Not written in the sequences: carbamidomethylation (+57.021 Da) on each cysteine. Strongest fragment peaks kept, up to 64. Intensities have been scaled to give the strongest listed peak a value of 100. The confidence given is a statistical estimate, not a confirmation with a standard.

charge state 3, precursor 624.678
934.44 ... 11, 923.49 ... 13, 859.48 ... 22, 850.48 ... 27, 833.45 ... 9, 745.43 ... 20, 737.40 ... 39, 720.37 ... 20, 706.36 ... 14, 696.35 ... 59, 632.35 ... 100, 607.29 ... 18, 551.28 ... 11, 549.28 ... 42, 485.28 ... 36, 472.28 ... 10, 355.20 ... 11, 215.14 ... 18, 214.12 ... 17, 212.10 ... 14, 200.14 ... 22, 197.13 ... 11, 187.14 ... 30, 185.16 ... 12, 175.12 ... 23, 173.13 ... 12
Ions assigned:
m/z 175.12: y1 +R
m/z 549.28: y5
m/z 696.35: y6 +F
m/z 212.10: b2 +NP
m/z 737.40: b7
m/z 850.48: b8 +L
m/z 485.28: y5-CH4SO
m/z 632.35: y6-CH4SO
m/z 745.43: y7-CH4SO
m/z 859.48: y8-CH4SO
m/z 607.29: b6-NH3
m/z 720.37: b7-NH3
m/z 833.45: b8-NH3
m/z 214.12: int NV
Candidate peptides:
  NPNVQAILVNIFGGIM[Oxidation]R (confidence 0.90)
Elemental formula: C83H138N24O23S; Monoisotopic mass: 1871.0087 Da; Share of listed intensity explained: 72%; Cleavages seen: 6 of 16; Measured neutral mass: 1871.012 Da

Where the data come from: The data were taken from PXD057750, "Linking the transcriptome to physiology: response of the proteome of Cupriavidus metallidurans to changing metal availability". Origin (species): Cupriavidus metallidurans CH34. Sample conditions: medium: Tris-buffered mineral salt medium with sodium gluconate. Protein digestion was performed with trypsin. Spectra were recorded on Orbitrap Exploris 480 using HCD fragmentation.